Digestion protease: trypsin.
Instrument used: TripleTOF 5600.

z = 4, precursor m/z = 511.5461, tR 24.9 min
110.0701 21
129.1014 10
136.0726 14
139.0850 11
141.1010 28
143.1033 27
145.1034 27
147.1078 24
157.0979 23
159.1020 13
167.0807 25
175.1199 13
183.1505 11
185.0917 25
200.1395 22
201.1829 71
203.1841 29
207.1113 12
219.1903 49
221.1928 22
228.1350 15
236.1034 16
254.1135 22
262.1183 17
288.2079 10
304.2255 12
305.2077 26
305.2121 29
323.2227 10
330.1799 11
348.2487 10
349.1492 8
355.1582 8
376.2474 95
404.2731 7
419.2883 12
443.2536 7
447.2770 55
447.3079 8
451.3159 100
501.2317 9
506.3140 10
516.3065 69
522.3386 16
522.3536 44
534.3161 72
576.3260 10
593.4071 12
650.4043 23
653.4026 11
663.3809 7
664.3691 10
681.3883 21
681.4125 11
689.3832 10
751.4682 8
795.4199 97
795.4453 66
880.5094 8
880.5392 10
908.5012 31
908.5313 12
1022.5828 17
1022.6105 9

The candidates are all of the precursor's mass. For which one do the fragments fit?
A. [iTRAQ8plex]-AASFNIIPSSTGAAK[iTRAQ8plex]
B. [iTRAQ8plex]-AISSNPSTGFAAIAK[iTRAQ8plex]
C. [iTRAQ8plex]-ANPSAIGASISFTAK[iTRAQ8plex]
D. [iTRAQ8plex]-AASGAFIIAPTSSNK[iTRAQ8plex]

The answer is [iTRAQ8plex]-AASFNIIPSSTGAAK[iTRAQ8plex], option A. Totals of matched b and y ions: 10 for A, 3 for B, 3 for C and 3 for D.

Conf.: 99%
Ion assignments:
451.32  y1
522.35  y2
650.40  y4
751.47  y5
1022.58  y8
376.25  b1
447.28  b2
534.32  b3
681.39  b4
795.42  b5
908.50  b6
516.31  b3-H2O
663.38  b4-H2O
348.25  a1
419.29  a2
506.31  a3
880.51  a6
349.15  internal-SFN
501.23  internal-PSSTGA
305.21  intact tag